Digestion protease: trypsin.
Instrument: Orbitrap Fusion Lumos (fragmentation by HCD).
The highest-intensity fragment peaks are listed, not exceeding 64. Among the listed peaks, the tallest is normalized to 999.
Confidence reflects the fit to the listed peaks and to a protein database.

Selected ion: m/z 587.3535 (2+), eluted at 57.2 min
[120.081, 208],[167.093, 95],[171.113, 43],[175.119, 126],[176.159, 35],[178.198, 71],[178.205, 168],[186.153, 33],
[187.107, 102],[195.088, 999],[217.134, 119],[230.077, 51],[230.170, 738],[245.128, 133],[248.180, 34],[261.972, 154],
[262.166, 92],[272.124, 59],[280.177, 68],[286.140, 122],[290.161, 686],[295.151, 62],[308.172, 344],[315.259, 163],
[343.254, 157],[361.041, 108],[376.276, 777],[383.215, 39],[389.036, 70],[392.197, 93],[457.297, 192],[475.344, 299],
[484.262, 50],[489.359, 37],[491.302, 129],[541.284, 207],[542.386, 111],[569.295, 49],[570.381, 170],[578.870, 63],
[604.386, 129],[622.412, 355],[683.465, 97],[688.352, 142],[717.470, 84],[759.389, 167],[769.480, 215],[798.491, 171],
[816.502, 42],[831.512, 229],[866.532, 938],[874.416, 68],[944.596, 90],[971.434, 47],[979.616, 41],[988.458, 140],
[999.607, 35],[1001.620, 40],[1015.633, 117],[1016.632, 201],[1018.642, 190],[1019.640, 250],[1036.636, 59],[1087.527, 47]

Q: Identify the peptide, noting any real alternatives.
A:
1. HGIPFFVK(tmt)	very high, 99%

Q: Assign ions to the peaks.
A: [(120.081, "immonium F"), (167.093, "a2"), (171.113, "int. GI"), (195.088, "b2"), (217.134, "int. PF-28"), (230.170, "tag ion"), (245.128, "int. PF"), (280.177, "a3"), (290.161, "b3-18"), (308.172, "b3"), (376.276, "y1"), (392.197, "int. PFF"), (475.344, "y2"), (622.412, "y3"), (769.480, "y4"), (866.532, "y5"), (979.616, "y6"), (1036.636, "y7")]